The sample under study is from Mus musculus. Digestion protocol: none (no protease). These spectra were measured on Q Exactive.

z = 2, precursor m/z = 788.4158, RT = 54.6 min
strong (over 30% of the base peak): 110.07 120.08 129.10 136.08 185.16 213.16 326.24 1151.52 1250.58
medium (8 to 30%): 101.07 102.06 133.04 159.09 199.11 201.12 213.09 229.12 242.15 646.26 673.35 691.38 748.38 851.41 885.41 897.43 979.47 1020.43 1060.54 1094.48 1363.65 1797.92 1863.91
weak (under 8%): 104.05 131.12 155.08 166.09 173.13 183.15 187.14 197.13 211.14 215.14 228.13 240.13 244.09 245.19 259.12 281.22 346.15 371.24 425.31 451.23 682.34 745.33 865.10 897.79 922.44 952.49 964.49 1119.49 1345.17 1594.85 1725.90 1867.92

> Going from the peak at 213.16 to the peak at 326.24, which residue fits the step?
The gap amounts to 113.08; the matching residue is leucine or isoleucine (L/I) at residue mass 113.08.

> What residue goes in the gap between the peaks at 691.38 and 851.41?
Difference 160.03, in line with cysteine (C) with carbamidomethylation (residue mass 160.03).

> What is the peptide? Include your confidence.
* LVIVGDGAC(cam)GKTC(cam)LL (99%)

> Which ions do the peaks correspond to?
133.04 = Imm-C(cam), 185.16 = a2, 213.16 = b2, 244.09 = internal DGA, 245.19 = y2, 326.24 = b3, 346.15 = internal C(cam)GK, 425.31 = b4, 682.34 = y13 2+, 691.38 = y6, 851.41 = y7, 922.44 = y8, 979.47 = y9, 1151.52 = y11, 1250.58 = y12

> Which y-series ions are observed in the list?
y2, y6, y7, y8, y9, y11, y12 and y13.

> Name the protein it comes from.
Transforming protein RhoA (Rhoa, Q9QUI0), residues 8 to 22; it is shared, with other genes numbering 2.

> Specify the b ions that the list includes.
b2, b3 and b4.

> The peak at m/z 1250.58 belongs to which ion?
m/z 1250.58 represents y12, namely the last 12 residues (VGDGACGKTCLL), charge 1+.